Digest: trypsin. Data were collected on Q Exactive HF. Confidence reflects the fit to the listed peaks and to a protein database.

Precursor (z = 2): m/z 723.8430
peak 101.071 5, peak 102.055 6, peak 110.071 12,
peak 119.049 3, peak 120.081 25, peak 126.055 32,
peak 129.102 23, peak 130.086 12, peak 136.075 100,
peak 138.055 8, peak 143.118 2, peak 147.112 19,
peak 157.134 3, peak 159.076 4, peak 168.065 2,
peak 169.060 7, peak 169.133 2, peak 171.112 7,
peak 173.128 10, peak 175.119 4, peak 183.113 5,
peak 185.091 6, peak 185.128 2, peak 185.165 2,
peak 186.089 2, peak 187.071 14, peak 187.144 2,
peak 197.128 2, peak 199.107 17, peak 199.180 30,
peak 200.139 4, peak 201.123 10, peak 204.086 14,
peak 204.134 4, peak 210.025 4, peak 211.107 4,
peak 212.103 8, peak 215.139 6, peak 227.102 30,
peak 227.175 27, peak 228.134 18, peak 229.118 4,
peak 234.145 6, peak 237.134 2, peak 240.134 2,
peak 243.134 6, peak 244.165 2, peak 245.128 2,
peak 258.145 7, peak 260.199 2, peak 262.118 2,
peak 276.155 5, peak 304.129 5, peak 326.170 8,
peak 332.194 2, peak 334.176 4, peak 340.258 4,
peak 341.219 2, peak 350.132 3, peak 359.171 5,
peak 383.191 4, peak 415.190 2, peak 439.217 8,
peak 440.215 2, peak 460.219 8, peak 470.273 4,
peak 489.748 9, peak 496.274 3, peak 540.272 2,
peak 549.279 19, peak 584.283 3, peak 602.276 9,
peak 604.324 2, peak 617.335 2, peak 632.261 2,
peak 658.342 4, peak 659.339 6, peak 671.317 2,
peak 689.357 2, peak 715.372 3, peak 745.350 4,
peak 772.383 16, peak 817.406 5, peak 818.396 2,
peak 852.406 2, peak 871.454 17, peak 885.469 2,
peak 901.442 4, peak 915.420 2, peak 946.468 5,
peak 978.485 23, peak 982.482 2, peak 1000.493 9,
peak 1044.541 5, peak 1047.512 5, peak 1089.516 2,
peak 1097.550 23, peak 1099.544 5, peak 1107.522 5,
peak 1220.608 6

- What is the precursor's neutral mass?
  1445.671 Da, which is the difference m/z − 1.00728 multiplied by 2.

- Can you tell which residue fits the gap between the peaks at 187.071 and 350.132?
  The spacing of 163.061 matches tyrosine (Y), whose residue mass is 163.063.

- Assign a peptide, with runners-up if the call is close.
  EGYPEVGLYYEK (very high, 99%)

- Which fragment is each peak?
  y1 +K at 147.11, y2 +E at 276.16, y3 +Y at 439.22, y4 +Y at 602.28, y5 +L at 715.37, y6 +G at 772.38, y7 +V at 871.45, y8 +E at 1000.49, y9 +P at 1097.55, y9++ at 549.28, b2 +EG at 187.07, b3 +Y at 350.13, y1-H2O at 129.10, y1-NH3 at 130.09, y2-H2O at 258.15, y8-H2O at 982.48, y9-H2O++ at 540.27, b2-H2O at 169.06, a1 at 102.06, a2 at 159.08, internal PEV at 326.17, internal GLY at 334.18, internal PEVG at 383.19, internal LYY at 440.22, internal PEVGL at 496.27, internal PEVGLY at 659.34, imm Y at 136.08

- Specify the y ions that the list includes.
  y1, y2, y3, y4, y5, y6, y7, y8 and y9.

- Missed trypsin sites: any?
  No site was missed.